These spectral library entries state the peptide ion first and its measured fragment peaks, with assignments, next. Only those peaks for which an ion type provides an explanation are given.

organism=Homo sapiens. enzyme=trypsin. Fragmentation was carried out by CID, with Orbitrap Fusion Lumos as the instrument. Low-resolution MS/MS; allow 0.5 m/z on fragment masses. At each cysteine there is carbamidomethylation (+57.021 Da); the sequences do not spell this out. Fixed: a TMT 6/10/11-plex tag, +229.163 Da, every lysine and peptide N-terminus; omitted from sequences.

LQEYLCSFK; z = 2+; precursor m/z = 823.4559
BEGIN PEAKS
    1303.8[69%] <y8>
    1286.7[13%] <y8-17>
    1270.8[18%] <b8>
    1252.6[20%] <b8-18>
    1175.8[41%] <y7>
    1123.7[20%] <b7>
    1046.7[100%] <y6>
    1036.6[28%] <b6>
    1018.5[16%] <b6-18>
    883.6[55%] <y5>
    876.6[37%] <b5>
    814.7[54%] <precursor-18^2+>
    770.5[65%] <y4>
    763.4[57%] <b4>
    610.4[35%] <y3>
    600.4[59%] <b3>
    572.4[20%] <a3>
    523.4[17%] <y2>
    471.4[24%] <b2>
    377.3[15%] <y1 isotope>
    376.3[46%] <y1>
    343.3[23%] <b1>
END PEAKS
P(correct): 0.99